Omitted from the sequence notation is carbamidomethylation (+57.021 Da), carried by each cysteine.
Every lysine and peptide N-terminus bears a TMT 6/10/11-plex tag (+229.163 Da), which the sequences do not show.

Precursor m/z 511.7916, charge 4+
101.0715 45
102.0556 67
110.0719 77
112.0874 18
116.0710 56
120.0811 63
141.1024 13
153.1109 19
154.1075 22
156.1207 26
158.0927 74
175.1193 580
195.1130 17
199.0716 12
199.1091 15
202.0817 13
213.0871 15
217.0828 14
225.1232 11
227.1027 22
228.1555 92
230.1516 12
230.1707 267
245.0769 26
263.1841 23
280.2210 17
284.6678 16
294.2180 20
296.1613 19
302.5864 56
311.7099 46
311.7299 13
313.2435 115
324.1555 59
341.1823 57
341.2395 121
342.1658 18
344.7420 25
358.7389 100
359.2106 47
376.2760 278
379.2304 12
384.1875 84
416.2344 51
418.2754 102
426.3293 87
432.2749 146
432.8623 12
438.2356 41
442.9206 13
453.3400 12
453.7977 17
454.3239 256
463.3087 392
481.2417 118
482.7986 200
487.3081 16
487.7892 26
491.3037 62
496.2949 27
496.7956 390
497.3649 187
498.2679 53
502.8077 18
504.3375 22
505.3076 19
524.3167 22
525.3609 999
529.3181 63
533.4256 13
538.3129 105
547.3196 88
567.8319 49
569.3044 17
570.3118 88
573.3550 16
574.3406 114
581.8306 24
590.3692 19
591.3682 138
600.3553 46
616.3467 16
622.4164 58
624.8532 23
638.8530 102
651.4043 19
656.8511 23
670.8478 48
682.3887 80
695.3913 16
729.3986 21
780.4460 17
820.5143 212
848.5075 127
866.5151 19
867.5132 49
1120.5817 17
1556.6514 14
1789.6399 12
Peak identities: 463.3087 = y2, 496.7956 = b4 2+, 376.2760 = y1, 230.1707 = tag ion, 432.2749 = b3 2+, 591.3682 = y3, 574.3406 = y3-NH3, 358.7389 = b2 2+, 570.3118 = b5 2+, 102.0556 = E immonium, 120.0811 = F immonium, 670.8478 = b7 2+, 101.0715 = Q immonium, 487.7892 = b4-H2O 2+, 294.2180 = b1 2+, 573.3550 = y3-H2O
Plausible peptides:
* KEFEM(+15.99)SNLQSK (99%)
Error: +4.6 ppm
Share of listed intensity explained: 29%
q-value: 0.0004
Neutral mass: 2043.137 Da

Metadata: Origin (species): Mus musculus. The sample: material: skeletal muscle. The digesting enzyme was trypsin. These spectra were measured on Q Exactive HF.